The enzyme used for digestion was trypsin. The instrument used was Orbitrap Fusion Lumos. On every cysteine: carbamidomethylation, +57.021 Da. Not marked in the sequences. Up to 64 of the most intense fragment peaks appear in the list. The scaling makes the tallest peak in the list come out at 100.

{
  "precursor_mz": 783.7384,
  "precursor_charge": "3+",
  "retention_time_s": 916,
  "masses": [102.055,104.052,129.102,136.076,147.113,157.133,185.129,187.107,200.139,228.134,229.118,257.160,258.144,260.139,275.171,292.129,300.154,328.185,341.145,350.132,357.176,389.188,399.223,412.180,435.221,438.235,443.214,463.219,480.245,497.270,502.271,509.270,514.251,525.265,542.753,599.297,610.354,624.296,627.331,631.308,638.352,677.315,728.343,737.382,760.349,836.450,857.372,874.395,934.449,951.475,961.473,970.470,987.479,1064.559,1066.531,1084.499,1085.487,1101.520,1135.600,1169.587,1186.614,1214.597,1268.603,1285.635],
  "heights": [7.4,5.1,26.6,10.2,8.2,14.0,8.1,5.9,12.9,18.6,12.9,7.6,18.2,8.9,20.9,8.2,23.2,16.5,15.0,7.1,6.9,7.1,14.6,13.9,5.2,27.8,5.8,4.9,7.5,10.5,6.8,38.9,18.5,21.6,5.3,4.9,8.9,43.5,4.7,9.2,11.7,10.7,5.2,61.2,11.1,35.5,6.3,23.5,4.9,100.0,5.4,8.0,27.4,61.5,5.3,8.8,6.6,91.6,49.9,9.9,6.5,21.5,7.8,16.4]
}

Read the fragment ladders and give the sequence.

Precursor m/z 783.7384, charge 3+, neutral mass 2348.193 Da.

y series, read from the C-terminus, beginning at water plus a proton (19.018):
y1 147.113: +128.095 = K
y2 275.171: +128.058 = Q
y3 438.235: +163.064 = Y
y4 509.270: +71.035 = A
y5 624.296: +115.026 = D
y6 737.382: +113.086 = L/I
y7 836.450: +99.068 = V
y8 951.475: +115.025 = D
y9 1064.559: +113.084 = L/I
y10 1135.600: +71.041 = A
From the final y ion to the whole peptide (MH+): 1213.60 = an unresolved gap

In the b series, reading runs from the N-terminus and begins at a proton (1.007):
b2 260.139: +259.132 = a gap that could be K + M
b3 389.188: +129.049 = E
b4 502.271: +113.083 = L/I
b5 631.308: +129.037 = E
b6 760.349: +129.041 = E
b7 874.395: +114.046 = N
b8 987.479: +113.084 = L/I
b9 1101.520: +114.041 = N
b10 1214.597: +113.077 = L/I
b11 1285.635: +71.038 = A

Reading, N- to C-terminus: (259.132 Da)ELEENLNLALDVLDAYQK (unresolved stretches are given as masses). Leu and Ile weigh the same, so both are written L.

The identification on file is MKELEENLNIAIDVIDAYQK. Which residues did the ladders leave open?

259.132 Da is MK, whose residues add up to 259.135.
Peptide mass: 2348.193 Da (calculated).

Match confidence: 99%
Annotated peaks: y(1) (147.113), y(2) (275.171), y(3) (438.235), y(4) (509.270), y(5) (624.296), y(6) (737.382), y(7) (836.450), y(8) (951.475), y(9) (1064.559), y(10) (1135.600), b(2) (260.139), b(3) (389.188), b(4) (502.271), b(5) (631.308), b(6) (760.349), b(7) (874.395), b(8) (987.479), b(9) (1101.520), b(10) (1214.597), b(11) (1285.635), y(1)-H2O (129.102), y(2)-H2O (257.160), y(2)-NH3 (258.144), y(8)-NH3 (934.449), b(7)-NH3 (857.372), b(9)-NH3 (1084.499), b(9)-NH3++ (542.753), b(10)-NH3++ (599.297), b(11)-NH3 (1268.603), a(10) (1186.614), internal-IA-CO (157.133), internal-IA (185.129), internal-NL-CO (200.139), internal-NL (228.134), internal-ID (229.118), internal-YQ (292.129), internal-AID (300.154), internal-IDV (328.185), internal-DAY (350.132), internal-ENL (357.176), internal-AIDV (399.223), internal-DVID (443.214), internal-IDAY (463.219), Imm-E (102.055), Imm-M (104.052), Imm-Y (136.076)